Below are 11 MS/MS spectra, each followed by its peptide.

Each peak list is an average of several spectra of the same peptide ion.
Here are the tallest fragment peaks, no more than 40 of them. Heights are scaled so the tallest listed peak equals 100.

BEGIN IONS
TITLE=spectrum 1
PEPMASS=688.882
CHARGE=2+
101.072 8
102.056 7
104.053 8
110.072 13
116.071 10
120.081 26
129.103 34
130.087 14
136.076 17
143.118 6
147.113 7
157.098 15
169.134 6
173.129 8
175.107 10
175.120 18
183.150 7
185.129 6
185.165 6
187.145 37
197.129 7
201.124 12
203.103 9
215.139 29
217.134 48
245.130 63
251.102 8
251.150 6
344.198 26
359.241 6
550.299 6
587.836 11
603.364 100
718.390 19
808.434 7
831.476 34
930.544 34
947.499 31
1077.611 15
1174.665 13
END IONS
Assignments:
175.120  y1 +R
359.241  y3 +AI
603.364  y5 +PF
718.390  y6 +D
831.476  y7 +L
930.544  y8 +V
1077.611  y9 +F
1174.665  y10 +P
587.836  y10^2
203.103  b2 +TT
175.107  a2
344.198  int(PFV)
120.081  Imm-F
Plausible peptides:
1) TTPFVLDPFAIR, probability 99%
Modifications: none; Chemical formula: C66H101N15O17

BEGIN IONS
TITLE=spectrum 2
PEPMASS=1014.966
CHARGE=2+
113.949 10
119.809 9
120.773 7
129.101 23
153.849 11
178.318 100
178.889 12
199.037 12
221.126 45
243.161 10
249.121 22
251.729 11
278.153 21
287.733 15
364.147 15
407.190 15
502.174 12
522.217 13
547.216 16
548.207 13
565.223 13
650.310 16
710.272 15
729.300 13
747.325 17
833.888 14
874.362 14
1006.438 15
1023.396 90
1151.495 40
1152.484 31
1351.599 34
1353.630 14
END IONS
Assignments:
278.153  y2 +MK
407.190  y3 +E
522.217  y4 +D
710.272  y6 +GM
1023.396  y9 +PSE
1151.495  y10 +K
1351.599  y12 +SI
249.121  b2 +TF
364.147  b3 +D
565.223  b6 +SGG
129.101  y1-H2O
547.216  b6-H2O
747.325  b8-H2O
221.126  a2
1006.438  precursor-NH3^2
1152.484  y10 M+1
Plausible peptides:
1) TFDSGGISIKPSEGMDEMK, probability 99%
Modifications: none; Chemical formula: C85H137N21O32S2

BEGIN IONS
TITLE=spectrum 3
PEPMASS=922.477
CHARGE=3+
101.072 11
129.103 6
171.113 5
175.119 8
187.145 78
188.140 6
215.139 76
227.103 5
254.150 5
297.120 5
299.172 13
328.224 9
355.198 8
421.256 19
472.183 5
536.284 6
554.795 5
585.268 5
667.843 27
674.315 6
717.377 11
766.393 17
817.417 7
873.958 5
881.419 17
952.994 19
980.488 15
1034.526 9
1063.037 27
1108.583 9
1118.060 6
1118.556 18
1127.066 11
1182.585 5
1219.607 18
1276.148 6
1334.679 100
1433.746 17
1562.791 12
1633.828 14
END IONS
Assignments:
175.119  y1 +R
421.256  y3 +VF
536.284  y4 +D
766.393  y6 +MV
881.419  y7 +D
980.488  y8 +V
1108.583  y9 +K
554.795  y9^2
1334.679  y11 +PE
667.843  y11^2
1433.746  y12 +V
717.377  y12^2
1562.791  y13 +E
1633.828  y14 +A
817.417  y14^2
873.958  y15^2 +L
952.994  y17^2 +GT
1034.526  y18^2 +Y
1063.037  y19^2 +G
1127.066  y20^2 +Q
1219.607  y22^2 +GQ
1276.148  y23^2 +L
215.139  b2 +TL
328.224  b3 +L
1118.060  y20-H2O^2
1118.556  y20-NH3^2
1182.585  y21-NH3^2
187.145  a2
171.113  int(LG)
227.103  int(PE)
299.172  int(LGQ)
355.198  int(PEK)
101.072  Imm-Q
Plausible peptides:
1) TLLGQQGYGTLAEVPEKVDMVDVFR, probability 99%
Modifications: none; Chemical formula: C123H197N31O39S

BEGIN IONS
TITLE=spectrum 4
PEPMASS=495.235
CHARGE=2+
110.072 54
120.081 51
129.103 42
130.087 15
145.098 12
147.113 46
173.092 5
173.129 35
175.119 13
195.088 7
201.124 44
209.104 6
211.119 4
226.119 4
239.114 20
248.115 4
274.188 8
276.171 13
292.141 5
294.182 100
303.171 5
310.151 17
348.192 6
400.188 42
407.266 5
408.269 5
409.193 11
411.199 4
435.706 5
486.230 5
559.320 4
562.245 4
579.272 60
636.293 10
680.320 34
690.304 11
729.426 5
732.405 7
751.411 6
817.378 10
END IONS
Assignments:
175.119  y1 +R
579.272  y4 +PC(cam)F
680.320  y5 +T
817.378  y6 +H
409.193  y6^2
173.092  b2 +TA
310.151  b3 +H
411.199  b4 +T
562.245  y4-NH3
400.188  y6-H2O^2
435.706  y7-H2O^2
292.141  b3-H2O
145.098  a2
486.230  precursor-H2O^2
209.104  int(AH)
211.119  int(HT-CO)
239.114  int(HT)
110.072  Imm-H
120.081  Imm-F
Plausible peptides:
1) TAHTPC(cam)FR, probability 99%
Modifications: carbamidomethylation on C6; Chemical formula: C42H64N14O12S

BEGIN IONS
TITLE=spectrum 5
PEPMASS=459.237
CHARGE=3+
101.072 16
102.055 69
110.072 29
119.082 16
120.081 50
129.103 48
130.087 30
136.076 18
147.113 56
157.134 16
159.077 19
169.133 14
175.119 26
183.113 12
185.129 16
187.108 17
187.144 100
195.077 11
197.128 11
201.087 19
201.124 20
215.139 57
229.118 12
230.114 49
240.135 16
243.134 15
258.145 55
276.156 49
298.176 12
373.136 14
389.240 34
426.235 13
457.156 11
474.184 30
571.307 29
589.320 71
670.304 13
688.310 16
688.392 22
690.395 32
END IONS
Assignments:
147.113  y1 +K
276.156  y2 +E
389.240  y3 +L
589.320  y5 +EA
688.392  y6 +V
215.139  b2 +TL
688.310  b6
129.103  y1-H2O
130.087  y1-NH3
258.145  y2-H2O
571.307  y5-H2O
197.128  b2-H2O
298.176  b3-H2O
426.235  b4-H2O
670.304  b6-H2O
187.144  a2
157.134  int(AL-CO)
185.129  int(AL)
201.087  int(EA)
201.124  int(VE-CO)
229.118  int(VE)
230.114  int(TQ)
243.134  int(LE)
373.136  int(QED)
474.184  int(TQED)
101.072  Imm-Q
102.055  Imm-E
Plausible peptides:
1) TLTQEDVEALEK, probability 99%
Modifications: none; Chemical formula: C58H98N14O24

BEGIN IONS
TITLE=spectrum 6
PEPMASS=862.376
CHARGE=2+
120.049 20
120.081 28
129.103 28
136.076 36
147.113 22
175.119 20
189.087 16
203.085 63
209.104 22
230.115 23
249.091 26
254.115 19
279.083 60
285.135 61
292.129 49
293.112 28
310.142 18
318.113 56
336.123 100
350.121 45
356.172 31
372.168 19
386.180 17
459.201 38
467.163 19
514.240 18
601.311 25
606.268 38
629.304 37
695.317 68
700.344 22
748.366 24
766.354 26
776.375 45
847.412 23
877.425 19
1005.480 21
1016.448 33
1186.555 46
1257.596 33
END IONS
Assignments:
310.142  y2 +QY
695.317  y5 +HFT
766.354  y6 +A
1016.448  y8 +SY
1186.555  y10 +GL
1257.596  y11 +A
629.304  y11^2
189.087  b2 +ST
336.123  b3 +M(ox)
467.163  b4 +M
292.129  y2-H2O
293.112  y2-NH3
318.113  b3-H2O
203.085  int(MA)
209.104  int(AH)
230.115  int(TQ)
249.091  int(TM(ox))
279.083  int(M(ox)M)
285.135  int(HF)
350.121  int(M(ox)MA)
356.172  int(AHF)
372.168  int(YAH)
386.180  int(HFT)
459.201  int(SYAH)
514.240  int(HFTQ)
120.081  Imm-F
136.076  Imm-Y
Plausible peptides:
1) STM(ox)MAGLSYAHFTQY, probability 99%
Modifications: oxidation on M3; Chemical formula: C76H110N18O24S2

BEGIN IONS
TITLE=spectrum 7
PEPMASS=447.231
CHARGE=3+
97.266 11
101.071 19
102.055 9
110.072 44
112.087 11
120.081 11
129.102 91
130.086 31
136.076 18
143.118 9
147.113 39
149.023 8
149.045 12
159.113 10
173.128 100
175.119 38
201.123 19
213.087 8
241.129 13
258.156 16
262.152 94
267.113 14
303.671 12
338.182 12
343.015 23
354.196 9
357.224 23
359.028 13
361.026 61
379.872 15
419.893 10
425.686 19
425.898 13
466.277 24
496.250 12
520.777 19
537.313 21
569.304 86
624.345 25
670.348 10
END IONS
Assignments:
147.113  y1 +K
466.277  y3 +YR
537.313  y4 +A
624.345  y5 +S
258.156  b2 +TR
357.224  b3 +V
569.304  b5 +PD
129.102  y1-H2O
130.086  y1-NH3
303.671  y5-H2O^2
241.129  b2-NH3
425.898  precursor-CH4SO^3
670.348  precursor^2
112.087  Imm-R-NH3
136.076  Imm-Y
Plausible peptides:
1) TRVPDM(ox)SAYRK, probability 99%
Modifications: oxidation on M6; Chemical formula: C56H94N18O18S

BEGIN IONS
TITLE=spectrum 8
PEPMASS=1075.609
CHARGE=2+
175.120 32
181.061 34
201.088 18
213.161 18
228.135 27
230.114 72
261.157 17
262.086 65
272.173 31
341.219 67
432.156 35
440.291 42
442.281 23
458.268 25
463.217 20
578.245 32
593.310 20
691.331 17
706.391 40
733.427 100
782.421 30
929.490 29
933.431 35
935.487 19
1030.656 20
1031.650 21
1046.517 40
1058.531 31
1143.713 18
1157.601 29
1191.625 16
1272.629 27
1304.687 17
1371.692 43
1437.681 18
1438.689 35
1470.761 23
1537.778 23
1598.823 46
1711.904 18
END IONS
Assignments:
733.427  y7
1030.656  y10 +ALI
1143.713  y11 +I
458.268  b4
1191.625  b11
1304.687  b12 +L
1031.650  y10 M+1
Plausible peptides:
1) TDKLGTEYVIALIPLGGYVK, probability 90%
Modifications: none; Chemical formula: C101H164N22O29

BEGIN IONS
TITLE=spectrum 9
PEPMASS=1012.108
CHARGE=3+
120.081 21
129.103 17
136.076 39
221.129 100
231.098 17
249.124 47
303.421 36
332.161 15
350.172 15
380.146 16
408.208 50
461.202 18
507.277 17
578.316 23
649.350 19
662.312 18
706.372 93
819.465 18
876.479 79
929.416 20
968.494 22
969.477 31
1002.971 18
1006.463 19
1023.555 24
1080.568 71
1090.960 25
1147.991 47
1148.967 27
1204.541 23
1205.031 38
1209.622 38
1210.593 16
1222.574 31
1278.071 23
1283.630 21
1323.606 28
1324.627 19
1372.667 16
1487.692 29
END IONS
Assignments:
1222.574  y11
1323.606  y12 +T
662.312  y12^2
929.416  y17^2
1090.960  y19^2 +C(cam)Y
1205.031  y21^2 +LN(deam)
249.124  b2 +TF
350.172  b3 +T
129.103  y1-H2O
1204.541  y11-H2O
332.161  b3-H2O
461.202  b4-H2O
221.129  a2
120.081  Imm-F
136.076  Imm-Y
1324.627  y12 M+1
Plausible peptides:
1) TFTEFLN(deam)C(cam)YANDAYTGGTQC(cam)SDELKK, probability 85%
2) another sequence or form, probability 15%
Modifications: deamidation on N7, carbamidomethylation on C8 and carbamidomethylation on C20; Chemical formula: C130H192N32O48S2

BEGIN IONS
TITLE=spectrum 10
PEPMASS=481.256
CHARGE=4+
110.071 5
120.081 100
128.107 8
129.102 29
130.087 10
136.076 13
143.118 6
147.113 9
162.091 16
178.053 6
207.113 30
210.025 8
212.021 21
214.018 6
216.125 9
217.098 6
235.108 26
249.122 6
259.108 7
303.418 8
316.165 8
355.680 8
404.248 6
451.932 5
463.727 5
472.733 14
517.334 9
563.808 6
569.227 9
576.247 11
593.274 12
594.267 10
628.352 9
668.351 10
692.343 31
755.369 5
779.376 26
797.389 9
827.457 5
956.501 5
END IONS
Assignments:
147.113  y1 +K
404.248  y3 +KE
517.334  y4 +L
827.457  y6 +YF
956.501  y7 +E
563.808  y9^2 +AV
451.932  y11^3 +VK
569.227  b5
129.102  y1-H2O
130.087  y1-NH3
779.376  b7-NH3
110.071  Imm-H
120.081  Imm-F
136.076  Imm-Y
Plausible peptides:
1) TTNHDVKAVEYFLKEK, probability 90%
Modifications: none; Chemical formula: C87H136N22O27

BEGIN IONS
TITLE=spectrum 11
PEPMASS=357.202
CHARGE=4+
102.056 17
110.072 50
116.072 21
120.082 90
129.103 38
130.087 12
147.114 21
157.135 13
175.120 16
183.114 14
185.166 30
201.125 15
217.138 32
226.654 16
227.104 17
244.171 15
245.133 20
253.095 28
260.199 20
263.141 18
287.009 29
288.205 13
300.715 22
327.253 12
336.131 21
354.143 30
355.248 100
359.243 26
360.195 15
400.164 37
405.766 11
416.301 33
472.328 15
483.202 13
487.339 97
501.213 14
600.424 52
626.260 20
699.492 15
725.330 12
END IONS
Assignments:
147.114  y1 +K
416.301  y3 +LR
487.339  y4 +A
244.171  y4^2
600.424  y5 +L
300.715  y5^2
699.492  y6 +V
354.143  b3 +TDH
501.213  b4 +F
129.103  y1-H2O
130.087  y1-NH3
405.766  y7-H2O^2
336.131  b3-H2O
483.202  b4-H2O
217.138  int(FP-CO)
227.104  int(PE)
245.133  int(FP)
253.095  int(DH)
400.164  int(DHF)
102.056  Imm-E
110.072  Imm-H
120.082  Imm-F
Plausible peptides:
1) TDHFPEVLALRK, probability 99%
Modifications: none; Chemical formula: C65H104N18O18

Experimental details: The sample originates from Escherichia coli. Fragmentation: HCD.